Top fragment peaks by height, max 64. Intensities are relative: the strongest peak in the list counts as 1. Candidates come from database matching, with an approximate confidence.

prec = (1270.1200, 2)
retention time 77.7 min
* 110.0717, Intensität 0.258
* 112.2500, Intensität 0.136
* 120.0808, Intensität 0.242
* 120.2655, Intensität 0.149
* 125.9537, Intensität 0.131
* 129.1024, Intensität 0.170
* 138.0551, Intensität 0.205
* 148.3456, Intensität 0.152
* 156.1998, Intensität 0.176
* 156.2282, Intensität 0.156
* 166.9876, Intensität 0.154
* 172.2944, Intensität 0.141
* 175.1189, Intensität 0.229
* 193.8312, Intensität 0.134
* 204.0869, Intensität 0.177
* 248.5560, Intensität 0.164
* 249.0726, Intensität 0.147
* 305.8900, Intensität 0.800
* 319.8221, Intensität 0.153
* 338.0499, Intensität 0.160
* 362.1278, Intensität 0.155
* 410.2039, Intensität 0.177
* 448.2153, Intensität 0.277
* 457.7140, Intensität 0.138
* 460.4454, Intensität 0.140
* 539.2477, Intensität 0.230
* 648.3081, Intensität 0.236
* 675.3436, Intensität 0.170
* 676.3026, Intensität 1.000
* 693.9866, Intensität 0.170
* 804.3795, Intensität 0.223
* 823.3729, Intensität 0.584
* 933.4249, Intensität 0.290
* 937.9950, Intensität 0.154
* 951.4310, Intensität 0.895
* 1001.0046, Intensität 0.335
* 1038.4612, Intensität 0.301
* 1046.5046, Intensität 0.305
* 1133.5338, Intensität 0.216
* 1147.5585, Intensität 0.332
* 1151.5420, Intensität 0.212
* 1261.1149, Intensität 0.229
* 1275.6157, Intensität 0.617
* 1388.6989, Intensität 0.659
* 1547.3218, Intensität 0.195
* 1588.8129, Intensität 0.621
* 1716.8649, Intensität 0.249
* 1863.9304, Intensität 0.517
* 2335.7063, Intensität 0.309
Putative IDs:
* (pyro)-QALNEHFQSILQTLEEQVSGER [0.99]
Molecular formula: C109H171N31O39; Calculated mass: 2538.2350 Da; Precursor mass error: -3.8 ppm; Explained intensity: 67%; Backbone bonds with an ion: 15 of 21; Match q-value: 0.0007; From protein: Amyloid beta precursor like protein 1 (APLP1, P51693); Position in protein: 348-369; Organism: Homo sapiens
Matched peaks: 110.07 immonium H; 120.08 immonium F; 175.12 y1; 410.20 b4; 448.22 y4; 539.25 b5; 648.31 a6; 675.34 y6; 676.30 b6; 804.38 y7; 823.37 b7; 933.42 y8; 951.43 b8; 1001.00 y17++; 1038.46 b9; 1046.50 y9; 1133.53 b10-H2O; 1147.56 y10; 1151.54 b10; 1261.11 parent-H2O++; 1275.62 y11; 1388.70 y12; 1588.81 y14; 1716.86 y15; 1863.93 y16

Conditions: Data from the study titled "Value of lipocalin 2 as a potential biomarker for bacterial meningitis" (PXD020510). Sampled organism(s): Homo sapiens. Experimental condition: material: cerebrospinal fluid. Digestion was done with trypsin. Source instrument: Q Exactive HF.